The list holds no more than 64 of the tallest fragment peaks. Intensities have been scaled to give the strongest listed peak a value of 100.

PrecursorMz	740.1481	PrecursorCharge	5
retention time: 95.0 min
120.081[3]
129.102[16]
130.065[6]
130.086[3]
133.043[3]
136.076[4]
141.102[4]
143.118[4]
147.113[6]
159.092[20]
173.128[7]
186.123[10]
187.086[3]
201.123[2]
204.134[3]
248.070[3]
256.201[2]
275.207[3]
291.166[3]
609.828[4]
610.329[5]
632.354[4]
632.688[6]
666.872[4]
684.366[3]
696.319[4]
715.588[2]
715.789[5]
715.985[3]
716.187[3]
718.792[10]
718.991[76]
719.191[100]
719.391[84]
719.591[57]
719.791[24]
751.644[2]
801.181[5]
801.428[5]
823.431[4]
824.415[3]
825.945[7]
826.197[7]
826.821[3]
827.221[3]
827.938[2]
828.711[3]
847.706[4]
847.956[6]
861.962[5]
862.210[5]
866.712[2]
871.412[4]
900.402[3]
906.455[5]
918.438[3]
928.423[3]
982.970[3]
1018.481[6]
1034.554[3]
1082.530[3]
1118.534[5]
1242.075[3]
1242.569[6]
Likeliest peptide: [Carbamidomethyl]-KVPTSNTEGGWSC[Carbamidomethyl]SLAEYIRHNDMPIYEAADK - very low, 25% / K[Carbamidomethyl]VPTSNTEGGWSC[Carbamidomethyl]SLAEYIRHNDMPIYEAADK - very low, 5%
Too few site-determining ions to place the modification firmly.
Neutral mass: 3695.704 Da
Assignments, taking the likeliest candidate:
- y1, 147.113
- y6, 696.319
- y8, 906.455
- y15 2+, 918.438
- y16 2+, 982.970
- y17 2+, 1018.481
- y19 2+, 1118.534
- y21 2+, 1242.075
- y24 3+, 928.423
- b1, 186.123
- b6, 684.366
- y1-H2O, 129.102
- y1-NH3, 130.086
- Imm-C(cam), 133.043
- Imm-Y, 136.076
- Imm-W, 159.092
- y21 2+ isotope, 1242.569

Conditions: Digested with trypsin. Recorded with HCD fragmentation (instrument: Orbitrap Exploris 480).